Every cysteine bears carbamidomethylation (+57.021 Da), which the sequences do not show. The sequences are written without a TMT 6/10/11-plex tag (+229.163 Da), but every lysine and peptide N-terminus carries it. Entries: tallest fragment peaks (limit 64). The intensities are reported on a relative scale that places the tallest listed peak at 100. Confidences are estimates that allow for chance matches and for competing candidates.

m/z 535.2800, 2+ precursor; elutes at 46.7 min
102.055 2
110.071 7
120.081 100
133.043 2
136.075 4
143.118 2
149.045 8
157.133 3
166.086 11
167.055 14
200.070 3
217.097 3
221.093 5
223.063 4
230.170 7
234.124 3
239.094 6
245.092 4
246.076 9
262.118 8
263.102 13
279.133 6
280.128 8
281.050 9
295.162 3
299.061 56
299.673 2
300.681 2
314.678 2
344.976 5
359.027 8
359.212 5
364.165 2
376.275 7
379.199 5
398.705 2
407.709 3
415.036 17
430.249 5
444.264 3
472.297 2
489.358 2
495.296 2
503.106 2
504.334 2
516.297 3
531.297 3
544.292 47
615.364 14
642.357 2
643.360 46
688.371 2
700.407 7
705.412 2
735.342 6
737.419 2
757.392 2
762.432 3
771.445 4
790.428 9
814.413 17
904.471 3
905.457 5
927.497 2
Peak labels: imm. F at 120.081; b(3) at 544.292; b(4) at 643.360; a(4) at 615.364; y(2)-NH3 at 263.102; y(1) at 166.086; b(5) at 790.428; y(2) at 280.128; y(2)-H2O at 262.118; tag ion at 230.170; b(2) at 430.249; b(1) at 359.212; a(5) at 762.432; b(6) at 904.471; a(3) at 516.297; imm. E at 102.055
Peptide call: EANVFNF - secure, 98%
PTMs: only the fixed ones; Monoisotopic mass: 1068.5443 Da; Matched intensity: 51%; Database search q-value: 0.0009; Cleavage: one end was not made by the enzyme; Order taken from the database: none

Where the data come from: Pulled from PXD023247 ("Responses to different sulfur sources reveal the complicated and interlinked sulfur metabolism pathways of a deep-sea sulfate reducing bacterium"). Organism(s): Oceanidesulfovibrio marinus. Sample details: run type: fraction series; strain: CS1; material: cells. The sample was digested using trypsin. Precursors were fragmented using HCD; instrument: Q Exactive Plus.